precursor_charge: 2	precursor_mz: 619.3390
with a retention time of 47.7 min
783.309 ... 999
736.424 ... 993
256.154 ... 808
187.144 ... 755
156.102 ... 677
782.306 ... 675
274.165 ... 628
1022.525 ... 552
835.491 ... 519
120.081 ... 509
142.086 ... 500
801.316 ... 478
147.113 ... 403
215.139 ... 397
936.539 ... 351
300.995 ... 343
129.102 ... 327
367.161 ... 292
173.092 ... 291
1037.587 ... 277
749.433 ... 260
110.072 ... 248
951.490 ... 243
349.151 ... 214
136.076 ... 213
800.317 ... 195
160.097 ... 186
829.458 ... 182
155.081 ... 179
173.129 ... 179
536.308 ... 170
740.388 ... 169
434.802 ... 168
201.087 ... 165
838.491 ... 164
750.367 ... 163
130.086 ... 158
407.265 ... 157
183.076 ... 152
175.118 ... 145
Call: EATTVK[+72.0211]EFLK [90%]
Modified residues: lactylation on K6; Elemental formula: C56H92N12O19; Precursor error: +2.6 ppm; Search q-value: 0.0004; Source protein: 60S acidic ribosomal protein P0 (LOC113202923, A0A6J1RW12); Residues: 261-270; Order not shown by the fragments: E1-A2, F8-L9
Ion assignments: 120.08 (imm. F), 129.10 (y1-H2O), 130.09 (y1-NH3), 147.11 (y1), 173.09 (a2), 183.08 (b2-H2O), 201.09 (b2), 407.27 (y3), 536.31 (y4), 736.42 (y5), 835.49 (y6), 936.54 (y7), 1037.59 (y8)

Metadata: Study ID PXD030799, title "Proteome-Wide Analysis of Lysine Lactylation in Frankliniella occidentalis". The analysed material came from Frankliniella sp. BIOUG14947-G11. Sample details: material: whole insect; extract: anti-lactyllysine immunoaffinity enrichment. Enzymatic digestion was performed using trypsin. Acquired on Q Exactive HF with HCD.